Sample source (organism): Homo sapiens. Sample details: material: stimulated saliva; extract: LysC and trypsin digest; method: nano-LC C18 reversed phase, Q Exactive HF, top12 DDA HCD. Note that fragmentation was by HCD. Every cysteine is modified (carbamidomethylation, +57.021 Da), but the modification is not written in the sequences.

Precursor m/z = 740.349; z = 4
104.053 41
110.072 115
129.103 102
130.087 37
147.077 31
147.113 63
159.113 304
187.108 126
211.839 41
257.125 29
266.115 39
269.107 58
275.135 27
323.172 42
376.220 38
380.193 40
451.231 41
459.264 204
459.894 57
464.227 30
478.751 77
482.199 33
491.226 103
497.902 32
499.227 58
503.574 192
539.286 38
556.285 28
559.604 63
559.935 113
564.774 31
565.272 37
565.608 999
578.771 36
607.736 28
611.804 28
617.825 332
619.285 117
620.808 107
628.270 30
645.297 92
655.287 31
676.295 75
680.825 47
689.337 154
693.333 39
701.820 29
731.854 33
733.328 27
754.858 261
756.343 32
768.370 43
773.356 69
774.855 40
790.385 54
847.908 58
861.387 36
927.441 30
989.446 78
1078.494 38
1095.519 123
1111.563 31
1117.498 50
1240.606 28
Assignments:
104.053 imm(M)
110.072 imm(H)
129.103 y1-H2O
130.087 y1-NH3
147.113 y1
159.113 internal SV-CO
187.108 internal SV
257.125 internal QQ
269.107 internal MH
376.220 y3
451.231 internal HEAL
459.894 y11^3
464.227 y7^2
503.574 y12^3
539.286 y4
556.285 y9^2
565.608 y14^3
611.804 y10-H2O^2
620.808 y10^2
680.825 y11-NH3^2
689.337 y11^2
754.858 y12^2
773.356 y6-NH3
790.385 y6
847.908 y14^2
861.387 b21^3
927.441 y7
1111.563 y9
1240.606 y10
Proposed sequence: RWQQGNVFSCSVMHEALHNHYTQK with an M+1 precursor - fair, 80%; alternatively something unlisted - speculative, 20%